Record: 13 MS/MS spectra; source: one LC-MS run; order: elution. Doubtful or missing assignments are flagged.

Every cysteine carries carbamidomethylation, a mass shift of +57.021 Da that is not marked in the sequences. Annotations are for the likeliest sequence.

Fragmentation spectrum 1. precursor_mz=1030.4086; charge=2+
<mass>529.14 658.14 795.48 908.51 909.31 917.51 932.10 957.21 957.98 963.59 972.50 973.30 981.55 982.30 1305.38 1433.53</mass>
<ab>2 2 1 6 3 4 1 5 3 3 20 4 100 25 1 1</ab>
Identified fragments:
- 529.14: b5
- 957.21: b18++
- 1433.53: y14-H3PO4
- 908.51: b18-H3PO4++
- 981.55: parent-H3PO4++
Sequences that fit:
* GRAEDEGS[Phospho]TEEGGKADEDK | tentative, 40%
* GRAEDEGST[Phospho]EEGGKADEDK | speculative, 15%
Positional isomers that this scan does not fully resolve.

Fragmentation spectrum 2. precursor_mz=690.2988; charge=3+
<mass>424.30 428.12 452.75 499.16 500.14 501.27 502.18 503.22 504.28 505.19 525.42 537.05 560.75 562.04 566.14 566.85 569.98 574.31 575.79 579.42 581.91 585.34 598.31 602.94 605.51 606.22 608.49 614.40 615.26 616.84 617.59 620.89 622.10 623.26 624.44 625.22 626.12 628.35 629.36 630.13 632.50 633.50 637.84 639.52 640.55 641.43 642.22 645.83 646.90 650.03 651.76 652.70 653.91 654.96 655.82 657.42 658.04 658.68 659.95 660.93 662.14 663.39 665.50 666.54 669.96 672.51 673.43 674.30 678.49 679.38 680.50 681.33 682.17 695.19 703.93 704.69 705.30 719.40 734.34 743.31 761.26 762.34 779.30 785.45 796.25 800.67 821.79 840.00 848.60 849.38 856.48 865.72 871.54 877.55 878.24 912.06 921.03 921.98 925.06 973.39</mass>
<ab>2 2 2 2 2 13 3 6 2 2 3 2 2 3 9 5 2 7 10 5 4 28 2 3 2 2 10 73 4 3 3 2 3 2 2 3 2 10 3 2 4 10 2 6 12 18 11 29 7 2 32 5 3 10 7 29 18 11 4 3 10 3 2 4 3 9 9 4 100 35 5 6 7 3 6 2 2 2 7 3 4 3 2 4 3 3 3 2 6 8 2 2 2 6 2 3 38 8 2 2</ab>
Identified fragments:
- 503.22: y5
- 501.27: y10++
- 628.35: y12++ +SS[Phospho]
- 678.49: y13++ +T
- 921.03: y18++
- 575.79: y11-H2O++
- 614.40: y18+++ or y6-NH3
- 658.04: parent-H3PO4+++
- 504.28: y5 13C
Sequences that fit:
* EVSGPNETSS[Phospho]PGSEKPSGSR | tentative, 60%
* EVSGPNETS[Phospho]SPGSEKPSGSR | speculative, 35%
Positional isomers that this scan does not fully resolve.
From protein: SRC kinase signaling inhibitor 1 (Srcin1, Q9QWI6)

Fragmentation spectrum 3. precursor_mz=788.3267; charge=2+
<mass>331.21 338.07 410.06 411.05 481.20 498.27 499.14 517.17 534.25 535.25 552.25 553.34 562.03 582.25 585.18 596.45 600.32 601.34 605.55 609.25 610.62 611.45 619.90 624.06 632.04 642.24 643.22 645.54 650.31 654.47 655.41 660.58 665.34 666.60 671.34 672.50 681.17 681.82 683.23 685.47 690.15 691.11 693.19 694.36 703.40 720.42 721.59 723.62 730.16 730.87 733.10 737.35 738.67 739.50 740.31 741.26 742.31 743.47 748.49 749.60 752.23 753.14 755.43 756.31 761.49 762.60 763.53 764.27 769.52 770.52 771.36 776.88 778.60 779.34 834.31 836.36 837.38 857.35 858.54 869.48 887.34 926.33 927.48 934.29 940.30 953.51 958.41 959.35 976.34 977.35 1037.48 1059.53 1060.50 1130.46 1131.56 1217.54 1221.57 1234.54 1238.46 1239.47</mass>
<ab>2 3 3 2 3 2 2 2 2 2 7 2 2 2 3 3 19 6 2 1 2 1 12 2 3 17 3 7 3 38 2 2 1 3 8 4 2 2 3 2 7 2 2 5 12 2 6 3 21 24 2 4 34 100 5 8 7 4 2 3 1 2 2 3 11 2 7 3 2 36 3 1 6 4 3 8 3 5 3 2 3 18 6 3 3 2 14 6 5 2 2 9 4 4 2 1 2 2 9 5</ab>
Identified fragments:
- 498.27: y4
- 585.18: y5 +S
- 642.24: y6 +G
- 741.26: y7 +V
- 926.33: y9 +GQ
- 1238.46: y12 +PSQ
- 619.90: y12++
- 703.40: y13++ +S[Phospho]
- 338.07: b3 +VAS[Phospho]
- 650.31: b6 +PSQ
- 934.29: b9 +GQV
- 481.20: y4-NH3
- 654.47: y13-H3PO4++
- 552.25: b6-H3PO4
- 609.25: b7-H3PO4
- 737.35: b8-H3PO4
- 836.36: b9-H3PO4
- 1234.54: b13-H3PO4
- 739.50: parent-H3PO4++
- 553.34: b6-H3PO4 13C
- 837.38: b9-H3PO4 13C
- 927.48: y9 13C
- 1239.47: y12 13C
Sequences that fit:
* VAS[Phospho]PSQGQVGSSS[Phospho]PK | fair, 70%
* VAS[Phospho]PSQGQVGSS[Phospho]SPK | speculative, 20%
* VAS[Phospho]PSQGQVGS[Phospho]SSPK | speculative, 5%
Positional isomers that this scan does not fully resolve.
From protein: Plakophilin-4 (Pkp4, Q68FH0)

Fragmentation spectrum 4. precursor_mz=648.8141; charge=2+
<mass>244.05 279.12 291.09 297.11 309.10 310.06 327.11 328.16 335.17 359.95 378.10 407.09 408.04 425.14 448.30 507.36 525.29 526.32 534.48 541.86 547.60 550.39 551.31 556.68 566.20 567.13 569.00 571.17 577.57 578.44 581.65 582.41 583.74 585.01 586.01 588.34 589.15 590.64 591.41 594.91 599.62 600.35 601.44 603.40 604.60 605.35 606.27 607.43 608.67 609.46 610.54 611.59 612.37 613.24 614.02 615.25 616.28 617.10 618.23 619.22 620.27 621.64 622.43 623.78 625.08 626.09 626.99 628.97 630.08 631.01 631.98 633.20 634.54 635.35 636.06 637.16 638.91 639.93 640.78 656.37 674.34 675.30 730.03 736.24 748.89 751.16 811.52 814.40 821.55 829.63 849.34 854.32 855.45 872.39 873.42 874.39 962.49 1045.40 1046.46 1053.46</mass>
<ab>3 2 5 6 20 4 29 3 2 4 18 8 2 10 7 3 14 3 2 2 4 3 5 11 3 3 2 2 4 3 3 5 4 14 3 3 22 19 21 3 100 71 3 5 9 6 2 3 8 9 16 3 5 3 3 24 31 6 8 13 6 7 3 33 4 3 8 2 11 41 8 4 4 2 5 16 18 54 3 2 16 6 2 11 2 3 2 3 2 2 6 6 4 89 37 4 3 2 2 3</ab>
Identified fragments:
- 335.17: y3 +TSK
- 448.30: y4 +L
- 674.34: y6 +PE
- 872.39: y8 +PT
- 1053.46: y9 +T[Phospho]
- 244.05: b2 +RS
- 425.14: b3 +T[Phospho]
- 849.34: b7
- 962.49: b8 +L
- 656.37: y6-H2O
- 327.11: b3-H3PO4
- 407.09: b3-H2O
- 525.29: b5-H3PO4
- 1045.40: b9-H2O
- 599.62: parent-H3PO4++
- 639.93: parent-H2O++
- 526.32: b5-H3PO4 13C
- 675.30: y6 13C
- 873.42: y8 13C
Sequences that fit:
* RST[Phospho]PTPELTSK | good, 85%
* RS[Phospho]TPTPELTSK | speculative, 10%
Positional isomers that this scan does not fully resolve.
PTMs: phosphorylation on T3; Error: +1.1 ppm; From protein: SH3-containing GRB2-like protein 3-interacting protein 1 (Sgip1, Q8VD37)

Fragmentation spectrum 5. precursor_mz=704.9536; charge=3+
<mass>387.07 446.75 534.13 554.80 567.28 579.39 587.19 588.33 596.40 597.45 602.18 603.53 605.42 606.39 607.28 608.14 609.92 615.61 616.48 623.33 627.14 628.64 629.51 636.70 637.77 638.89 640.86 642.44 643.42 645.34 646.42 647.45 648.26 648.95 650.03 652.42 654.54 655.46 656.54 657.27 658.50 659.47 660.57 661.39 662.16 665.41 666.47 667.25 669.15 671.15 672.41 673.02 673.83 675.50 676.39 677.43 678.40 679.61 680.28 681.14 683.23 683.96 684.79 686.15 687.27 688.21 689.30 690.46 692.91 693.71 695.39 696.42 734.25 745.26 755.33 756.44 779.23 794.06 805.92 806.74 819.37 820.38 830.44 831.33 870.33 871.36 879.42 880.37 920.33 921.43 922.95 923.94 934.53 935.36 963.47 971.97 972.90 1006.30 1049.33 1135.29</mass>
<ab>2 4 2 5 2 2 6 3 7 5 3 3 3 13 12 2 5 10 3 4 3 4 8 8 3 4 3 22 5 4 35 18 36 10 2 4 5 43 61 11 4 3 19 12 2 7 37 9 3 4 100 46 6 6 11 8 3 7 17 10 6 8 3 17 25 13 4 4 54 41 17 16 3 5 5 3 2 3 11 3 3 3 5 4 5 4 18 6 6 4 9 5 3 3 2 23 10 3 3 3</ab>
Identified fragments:
- 805.92: y14++
- 879.42: y15++ +M[Oxidation]
- 629.51: y16+++ +Q
- 971.97: y17++ +G
- 686.15: y18+++ +L
- 819.37: b8
- 922.95: y17-H3PO4++
- 687.27: b7-H2O
- 672.41: parent-H3PO4+++
- 688.21: b7-H2O 13C
Sequences that fit:
* GLGQM[Oxidation]TTNADTDGDS[Phospho]YKDK | fair, 65%
* GLGQM[Oxidation]TTNADT[Phospho]DGDSYKDK | speculative, 25%
Positional isomers that this scan does not fully resolve.
From protein: Beta-adducin (Add2, Q9QYB8)

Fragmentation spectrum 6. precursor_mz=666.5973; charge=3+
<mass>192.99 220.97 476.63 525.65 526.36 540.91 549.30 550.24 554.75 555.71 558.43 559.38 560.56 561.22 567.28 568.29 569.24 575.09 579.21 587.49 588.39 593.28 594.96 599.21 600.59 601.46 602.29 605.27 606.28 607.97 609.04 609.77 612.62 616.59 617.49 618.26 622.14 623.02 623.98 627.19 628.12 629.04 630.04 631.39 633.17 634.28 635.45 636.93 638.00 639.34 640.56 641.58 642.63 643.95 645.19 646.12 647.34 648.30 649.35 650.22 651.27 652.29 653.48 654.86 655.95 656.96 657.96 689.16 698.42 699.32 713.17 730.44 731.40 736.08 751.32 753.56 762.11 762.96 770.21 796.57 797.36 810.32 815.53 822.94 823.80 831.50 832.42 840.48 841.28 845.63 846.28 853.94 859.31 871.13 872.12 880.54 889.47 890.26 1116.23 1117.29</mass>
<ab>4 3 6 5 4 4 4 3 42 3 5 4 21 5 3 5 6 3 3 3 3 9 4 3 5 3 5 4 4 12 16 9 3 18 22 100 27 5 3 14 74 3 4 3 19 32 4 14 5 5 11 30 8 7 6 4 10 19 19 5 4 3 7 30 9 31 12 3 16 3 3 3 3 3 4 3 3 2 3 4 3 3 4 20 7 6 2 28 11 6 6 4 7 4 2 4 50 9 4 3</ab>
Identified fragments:
- 640.56: y10++
- 698.42: y11++ +D
- 889.47: y14++ +SS[Phospho]Q
- 593.28: y14+++
- 220.97: b2 +GY
- 840.48: y14-H3PO4++
- 636.93: b11-H2O++
- 634.28: parent-H3PO4+++
Sequences that fit:
* GYSS[Phospho]QDAEEQDREFEK | fair, 75%
* GYS[Phospho]SQDAEEQDREFEK | speculative, 15%
Positional isomers that this scan does not fully resolve.
From protein: 182 kDa tankyrase-1-binding protein (Tnks1bp1, P58871)

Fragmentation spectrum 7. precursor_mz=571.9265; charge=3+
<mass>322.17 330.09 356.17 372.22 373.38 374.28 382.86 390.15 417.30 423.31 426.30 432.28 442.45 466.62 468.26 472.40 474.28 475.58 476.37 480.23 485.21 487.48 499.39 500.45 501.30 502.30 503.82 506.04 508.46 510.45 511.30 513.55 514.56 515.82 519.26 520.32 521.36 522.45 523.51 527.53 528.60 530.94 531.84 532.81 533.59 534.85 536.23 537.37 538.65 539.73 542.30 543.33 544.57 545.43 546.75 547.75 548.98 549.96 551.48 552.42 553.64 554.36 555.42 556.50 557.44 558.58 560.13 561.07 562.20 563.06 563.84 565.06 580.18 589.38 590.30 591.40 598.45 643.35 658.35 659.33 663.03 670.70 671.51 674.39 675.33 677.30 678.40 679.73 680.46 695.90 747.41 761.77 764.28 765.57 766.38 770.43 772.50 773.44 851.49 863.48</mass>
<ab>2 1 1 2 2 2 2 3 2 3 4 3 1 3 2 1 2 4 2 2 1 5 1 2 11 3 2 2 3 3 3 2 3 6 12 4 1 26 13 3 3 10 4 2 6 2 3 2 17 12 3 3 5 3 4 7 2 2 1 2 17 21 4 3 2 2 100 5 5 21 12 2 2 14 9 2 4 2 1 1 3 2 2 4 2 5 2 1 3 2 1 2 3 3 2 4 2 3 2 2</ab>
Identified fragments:
- 390.15: y3 +NTR
- 519.26: y4 +E
- 677.30: y6 +SA
- 863.48: b8
- 563.06: b11++ +SSS
- 501.30: y4-H2O
- 468.26: b5-H3PO4
- 589.38: b12-H2O++
- 520.32: y4 13C
- 678.40: y6 13C
Sequences that fit:
* SST[Phospho]PLPTVSSSAENTR | tentative, 40%
* S[Phospho]STPLPTVSSSAENTR | speculative, 30%
* SS[Phospho]TPLPTVSSSAENTR | speculative, 20%
Positional isomers that this scan does not fully resolve.
From protein: Lamina-associated polypeptide 2, isoforms alpha/zeta (Tmpo, Q61033)

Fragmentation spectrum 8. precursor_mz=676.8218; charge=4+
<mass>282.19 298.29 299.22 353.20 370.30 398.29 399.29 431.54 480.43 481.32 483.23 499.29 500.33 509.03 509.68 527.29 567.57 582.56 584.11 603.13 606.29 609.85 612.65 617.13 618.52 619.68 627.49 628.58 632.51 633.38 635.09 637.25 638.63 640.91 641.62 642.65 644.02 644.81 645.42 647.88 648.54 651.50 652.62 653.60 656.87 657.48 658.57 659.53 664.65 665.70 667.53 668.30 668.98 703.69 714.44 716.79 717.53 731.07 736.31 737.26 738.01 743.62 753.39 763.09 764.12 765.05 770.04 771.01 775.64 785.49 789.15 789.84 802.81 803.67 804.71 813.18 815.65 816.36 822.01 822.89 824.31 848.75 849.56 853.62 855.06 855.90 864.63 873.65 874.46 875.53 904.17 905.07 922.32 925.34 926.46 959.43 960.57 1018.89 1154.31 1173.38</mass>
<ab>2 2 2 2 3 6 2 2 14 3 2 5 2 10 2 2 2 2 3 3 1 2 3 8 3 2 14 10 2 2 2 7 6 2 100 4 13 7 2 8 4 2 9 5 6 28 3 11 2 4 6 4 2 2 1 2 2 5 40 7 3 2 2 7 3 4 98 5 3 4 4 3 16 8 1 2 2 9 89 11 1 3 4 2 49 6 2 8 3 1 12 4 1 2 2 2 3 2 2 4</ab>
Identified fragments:
- 480.43: y8++
- 763.09: y13++
- 509.03: y13+++
- 904.17: y15++ +TT[Phospho]
- 960.57: y16++ +I
- 770.04: y20+++
- 802.81: y21+++ +V
- 822.01: y22+++ +G
- 299.22: b4
- 398.29: b5 +V
- 499.29: b6 +T
- 785.49: b9 +GND
- 873.65: b17++
- 617.13: y11-H3PO4++
- 736.31: y19+++ or b15-H2O++
- 855.06: y23+++ or y15-H3PO4++
- 652.62: parent-H3PO4++++
- 399.29: b5 13C
- 500.33: b6 13C
Sequences that fit:
* AAVGVTGNDITT[Phospho]PPNKEPPPS[Phospho]PEKK | good, 90%
* AAVGVTGNDIT[Phospho]TPPNKEPPPS[Phospho]PEKK | speculative, 5%
Positional isomers that this scan does not fully resolve.
PTMs: phosphorylation on T12 and phosphorylation on S21; Error: +0.8 ppm; From protein: Microtubule-associated protein 4 (Map4, P27546)

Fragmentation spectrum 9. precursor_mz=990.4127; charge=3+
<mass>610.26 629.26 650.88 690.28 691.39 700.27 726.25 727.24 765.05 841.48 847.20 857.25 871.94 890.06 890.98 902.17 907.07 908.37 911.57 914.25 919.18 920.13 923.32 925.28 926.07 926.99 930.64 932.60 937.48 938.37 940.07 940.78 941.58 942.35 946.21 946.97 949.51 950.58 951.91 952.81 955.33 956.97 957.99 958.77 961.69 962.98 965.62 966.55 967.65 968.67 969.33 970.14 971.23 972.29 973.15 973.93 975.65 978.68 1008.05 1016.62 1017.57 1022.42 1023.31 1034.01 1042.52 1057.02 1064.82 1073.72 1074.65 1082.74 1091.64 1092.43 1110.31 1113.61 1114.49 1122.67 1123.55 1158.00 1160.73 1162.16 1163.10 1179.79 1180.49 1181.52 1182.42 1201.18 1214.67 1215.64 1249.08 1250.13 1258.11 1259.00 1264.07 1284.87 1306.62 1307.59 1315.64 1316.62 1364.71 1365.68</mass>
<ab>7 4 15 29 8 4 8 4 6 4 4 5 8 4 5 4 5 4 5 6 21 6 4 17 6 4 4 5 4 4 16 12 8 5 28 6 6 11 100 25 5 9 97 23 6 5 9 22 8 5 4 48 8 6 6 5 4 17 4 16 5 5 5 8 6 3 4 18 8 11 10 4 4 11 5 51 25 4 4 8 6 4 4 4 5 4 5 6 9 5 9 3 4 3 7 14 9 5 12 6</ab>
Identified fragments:
- 690.28: y6
- 970.14: y8 +LS[Phospho]
- 650.88: y11++ +SSR
- 1016.62: y18++
- 1122.67: y20++ +PD
- 1364.71: y24++
- 726.25: b6
- 1113.61: y20-H2O++
- 1258.11: y23-H3PO4++
- 1315.64: y24-H3PO4++
- 1091.64: b20-H3PO4++
- 1073.72: y20-H3PO4++ or y19++
- 957.99: parent-H3PO4+++
- 691.39: y6 13C
- 727.24: b6 13C
- 971.23: y8 13C
Sequences that fit:
* LQDS[Phospho]SDPDTGSEEEVSSRLS[Phospho]PPHSPR | tentative, 50%
* LQDSS[Phospho]DPDTGSEEEVSSRLS[Phospho]PPHSPR | speculative, 30%
* LQDS[Phospho]SDPDTGSEEEVSSRLSPPHS[Phospho]PR | speculative, 5%
Positional isomers that this scan does not fully resolve.
From protein: Rho guanine nucleotide exchange factor 2 (Arhgef2, Q60875)

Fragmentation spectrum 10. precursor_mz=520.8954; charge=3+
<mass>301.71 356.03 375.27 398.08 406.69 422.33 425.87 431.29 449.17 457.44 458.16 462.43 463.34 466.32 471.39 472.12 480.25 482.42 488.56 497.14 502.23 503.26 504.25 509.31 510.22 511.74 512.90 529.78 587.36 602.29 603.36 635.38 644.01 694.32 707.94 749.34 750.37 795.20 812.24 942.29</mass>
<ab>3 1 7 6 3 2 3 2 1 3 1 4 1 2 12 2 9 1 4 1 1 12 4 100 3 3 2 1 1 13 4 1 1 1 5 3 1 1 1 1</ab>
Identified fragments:
- 503.26: y4
- 602.29: y5 +V
- 301.71: y5++
- 749.34: y6 +F
- 375.27: y6++
- 425.87: y7++ +T
- 406.69: b6++
- 480.25: b7++ +F
- 471.39: b7-H2O++
- 504.25: y4 13C
- 603.36: y5 13C
- 750.37: y6 13C
Sequences that fit:
* QHSY[Phospho]DTFVDLQK | tentative, 50%
* QHS[Phospho]YDTFVDLQK | tentative, 50%
Positional isomers that this scan does not fully resolve.
From protein: Glutamate receptor ionotropic, NMDA 2B (Grin2b, Q01097)

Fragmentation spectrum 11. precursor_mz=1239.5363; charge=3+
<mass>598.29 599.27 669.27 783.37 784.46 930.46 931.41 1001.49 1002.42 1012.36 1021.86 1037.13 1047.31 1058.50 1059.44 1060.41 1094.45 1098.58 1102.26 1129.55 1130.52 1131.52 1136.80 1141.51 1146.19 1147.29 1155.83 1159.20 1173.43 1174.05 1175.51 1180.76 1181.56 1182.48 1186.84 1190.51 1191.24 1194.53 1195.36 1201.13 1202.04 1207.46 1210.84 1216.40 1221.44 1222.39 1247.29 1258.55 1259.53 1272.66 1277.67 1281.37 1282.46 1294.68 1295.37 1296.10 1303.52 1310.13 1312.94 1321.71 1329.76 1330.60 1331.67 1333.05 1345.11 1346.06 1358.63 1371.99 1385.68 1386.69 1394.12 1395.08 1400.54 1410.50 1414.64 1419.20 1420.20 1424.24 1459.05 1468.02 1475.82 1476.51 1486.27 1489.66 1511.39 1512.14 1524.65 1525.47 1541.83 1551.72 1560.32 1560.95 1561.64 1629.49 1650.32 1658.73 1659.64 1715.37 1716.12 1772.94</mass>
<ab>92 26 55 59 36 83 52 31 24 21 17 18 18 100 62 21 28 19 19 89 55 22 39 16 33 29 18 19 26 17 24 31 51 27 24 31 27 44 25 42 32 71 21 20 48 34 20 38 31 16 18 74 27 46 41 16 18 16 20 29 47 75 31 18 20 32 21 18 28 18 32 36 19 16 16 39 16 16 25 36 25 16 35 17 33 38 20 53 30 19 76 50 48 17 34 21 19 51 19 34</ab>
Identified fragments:
- 598.29: y5
- 669.27: y6 +A
- 783.37: y7 +N
- 930.46: y8 +F
- 1001.49: y9 +A
- 1058.50: y10 +G
- 1129.55: y11 +A
- 1258.55: y12 +E
- 1400.54: y14 +AA
- 1658.73: y16 +EE
- 1371.99: y25++
- 1650.32: y30++
- 1629.49: b14
- 1094.45: b19++
- 1159.20: b20++ +E
- 1194.53: b21++ +A
- 1294.68: b23++ +AE
- 1358.63: b25++ +AG
- 1394.12: b26++ +A
- 1468.02: b27++ +F
- 1524.65: b28++ +N
- 1560.32: b29++ +A
- 1201.13: y23-H3PO4++
- 1345.11: b26-H3PO4++
- 1475.82: b28-H3PO4++
- 1329.76: y13 or b24++
- 599.27: y5 13C
- 784.46: y7 13C
- 931.41: y8 13C
- 1002.42: y9 13C
- 1059.44: y10 13C
- 1130.52: y11 13C
- 1259.53: y12 13C
- 1659.64: y16 13C
Sequences that fit:
* GVNFAEEPMRSDS[Phospho]ENGEEEEAAEAGAFNAPVINR | tentative, 45%
* GVNFAEEPMRS[Phospho]DSENGEEEEAAEAGAFNAPVINR | tentative, 45%
Positional isomers that this scan does not fully resolve.
From protein: cAMP-dependent protein kinase type II-beta regulatory subunit (Prkar2b, P31324)

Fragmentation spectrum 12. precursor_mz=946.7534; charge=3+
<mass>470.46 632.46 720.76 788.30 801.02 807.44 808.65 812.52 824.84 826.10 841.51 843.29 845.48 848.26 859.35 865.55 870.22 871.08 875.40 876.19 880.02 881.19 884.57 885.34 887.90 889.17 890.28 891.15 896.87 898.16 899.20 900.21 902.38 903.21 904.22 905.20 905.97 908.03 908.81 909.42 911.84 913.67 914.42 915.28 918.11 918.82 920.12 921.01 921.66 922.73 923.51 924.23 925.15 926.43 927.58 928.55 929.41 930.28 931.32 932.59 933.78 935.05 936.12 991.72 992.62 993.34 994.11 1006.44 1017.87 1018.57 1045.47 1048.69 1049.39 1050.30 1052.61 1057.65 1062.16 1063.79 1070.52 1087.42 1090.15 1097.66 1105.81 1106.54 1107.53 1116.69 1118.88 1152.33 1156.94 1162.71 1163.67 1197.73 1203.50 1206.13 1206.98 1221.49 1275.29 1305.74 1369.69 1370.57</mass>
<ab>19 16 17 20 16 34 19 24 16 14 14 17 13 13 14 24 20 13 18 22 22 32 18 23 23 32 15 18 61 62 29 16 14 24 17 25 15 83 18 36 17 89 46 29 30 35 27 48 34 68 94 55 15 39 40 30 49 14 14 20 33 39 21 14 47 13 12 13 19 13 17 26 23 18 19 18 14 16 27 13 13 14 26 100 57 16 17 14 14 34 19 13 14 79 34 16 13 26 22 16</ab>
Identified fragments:
- 812.52: y7
- 1106.54: y9 +YM
- 992.62: y16++
- 1162.71: y19++ +LNL
- 1206.13: y20++ +S
- 1305.74: y22++ +AQ
- 909.42: y23+++ +D
- 1070.52: b10
- 1057.65: b18++
- 845.48: y8-H3PO4
- 914.42: parent-H3PO4+++
- 1107.53: y9 13C
Sequences that fit:
* LDAQSLNLSQEDFDRYMSGQTS[Phospho]PR | tentative, 55%
* LDAQSLNLSQEDFDRYMS[Phospho]GQTSPR | speculative, 25%
* LDAQSLNLSQEDFDRYMSGQT[Phospho]SPR | speculative, 10%
* LDAQSLNLSQEDFDRY[Phospho]MSGQTSPR | speculative, 5%
Positional isomers that this scan does not fully resolve.
From protein: Rab5 GDP/GTP exchange factor (Rabgef1, Q9JM13)

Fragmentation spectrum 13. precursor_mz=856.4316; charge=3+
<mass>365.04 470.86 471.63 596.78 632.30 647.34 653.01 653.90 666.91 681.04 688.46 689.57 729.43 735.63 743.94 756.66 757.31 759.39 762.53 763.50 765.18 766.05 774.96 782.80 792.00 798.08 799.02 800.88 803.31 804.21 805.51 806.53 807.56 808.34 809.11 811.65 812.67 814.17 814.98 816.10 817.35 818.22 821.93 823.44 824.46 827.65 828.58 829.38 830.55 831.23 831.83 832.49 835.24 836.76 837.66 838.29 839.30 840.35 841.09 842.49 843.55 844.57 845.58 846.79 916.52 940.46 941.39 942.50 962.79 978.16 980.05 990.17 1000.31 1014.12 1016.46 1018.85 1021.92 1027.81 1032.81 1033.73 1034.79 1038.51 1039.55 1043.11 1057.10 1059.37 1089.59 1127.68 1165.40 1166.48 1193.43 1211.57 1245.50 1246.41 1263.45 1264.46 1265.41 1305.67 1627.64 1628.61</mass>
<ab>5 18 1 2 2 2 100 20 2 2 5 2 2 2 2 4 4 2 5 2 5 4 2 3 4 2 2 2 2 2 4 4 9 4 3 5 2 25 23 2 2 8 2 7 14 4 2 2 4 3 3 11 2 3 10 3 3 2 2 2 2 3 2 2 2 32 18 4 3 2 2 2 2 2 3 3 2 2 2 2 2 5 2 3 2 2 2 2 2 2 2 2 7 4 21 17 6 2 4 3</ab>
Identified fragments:
- 647.34: y5
- 940.46: y8 +PPV
- 470.86: y8++
- 653.01: y12++
- 688.46: y13++ +A
- 823.44: y16++ +QAA
- 596.78: b12++
- 1263.45: b13 +A
- 1627.64: b17
- 824.46: b9-H3PO4
- 1165.40: b13-H3PO4
- 1245.50: b13-H2O
- 814.17: b18-H3PO4++ or b17++
- 941.39: y8 13C
- 1246.41: b13-H2O 13C
- 1264.46: b13 13C
- 1628.61: b17 13C
Sequences that fit:
* S[Phospho]VATGPMTPQAAAPPAVPPVFPEVR | tentative, 40%
* SVATGPMT[Phospho]PQAAAPPAVPPVFPEVR | speculative, 35%
* SVAT[Phospho]GPMTPQAAAPPAVPPVFPEVR | speculative, 10%
Positional isomers that this scan does not fully resolve.
From protein: G protein-regulated inducer of neurite outgrowth 1 (Gprin1, Q3UNH4)

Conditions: Source species: Mus musculus. The sample: material: hippocampus; time: 9 months of age; extract: TiO2-enriched phosphopeptides. Peptides were generated by digestion with trypsin. Instrument used: LTQ Orbitrap Elite. Fragmentation used: CID. Fragments were measured at unit resolution, so match them within 0.5 m/z.